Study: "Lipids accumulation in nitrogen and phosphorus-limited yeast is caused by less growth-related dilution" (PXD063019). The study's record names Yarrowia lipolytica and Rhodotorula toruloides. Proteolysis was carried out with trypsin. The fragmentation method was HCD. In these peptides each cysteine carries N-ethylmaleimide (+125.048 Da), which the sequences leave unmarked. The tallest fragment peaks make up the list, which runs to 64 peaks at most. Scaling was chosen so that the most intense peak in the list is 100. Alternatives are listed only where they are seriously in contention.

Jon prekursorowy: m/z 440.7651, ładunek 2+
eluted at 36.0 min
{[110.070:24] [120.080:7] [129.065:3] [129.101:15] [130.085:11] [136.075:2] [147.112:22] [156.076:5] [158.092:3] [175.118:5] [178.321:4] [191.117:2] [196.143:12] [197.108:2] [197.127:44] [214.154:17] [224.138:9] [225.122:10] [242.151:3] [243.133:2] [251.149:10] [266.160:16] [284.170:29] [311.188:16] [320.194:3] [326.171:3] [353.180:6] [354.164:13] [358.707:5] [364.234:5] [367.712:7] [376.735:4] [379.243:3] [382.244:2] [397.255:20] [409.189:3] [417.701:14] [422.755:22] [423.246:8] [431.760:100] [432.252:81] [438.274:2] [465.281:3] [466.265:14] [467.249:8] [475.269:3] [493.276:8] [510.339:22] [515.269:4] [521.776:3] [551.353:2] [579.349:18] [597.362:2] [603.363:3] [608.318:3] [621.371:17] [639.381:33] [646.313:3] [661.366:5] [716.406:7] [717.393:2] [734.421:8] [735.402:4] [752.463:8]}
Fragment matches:
110.070	Imm-H
129.101	y(1)-H2O
130.085	y(1)-NH3
147.112	y(1)
214.154	a(2)
224.138	b(2)-H2O
225.122	b(2)-NH3
242.151	b(2)
243.133	internal LE
251.149	internal LH
266.160	y(2)-H2O
284.170	y(2)
311.188	y(5)-H2O++
320.194	y(5)++
353.180	b(3)-H2O
354.164	b(3)-NH3
358.707	b(6)-H2O++
364.234	internal LLH
367.712	b(6)++
376.735	y(6)++
379.243	y(3)-H2O
397.255	y(3)
431.760	precursor-H2O++
432.252	precursor-NH3++
466.265	b(4)-H2O
467.249	b(4)-NH3
493.276	internal ELLH
510.339	y(4)
579.349	b(5)-H2O
597.362	b(5)
621.371	y(5)-H2O
639.381	y(5)
716.406	b(6)-H2O
717.393	b(6)-NH3
734.421	b(6)
752.463	y(6)
First choice: QLELLHK
Estimated probability: 99%
Formula: C40H69N11O11; Calculated mass: 879.5178 Da; Share of listed intensity explained: 77%; Bond coverage: 6 of 6; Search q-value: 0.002; Neutral mass: 879.516 Da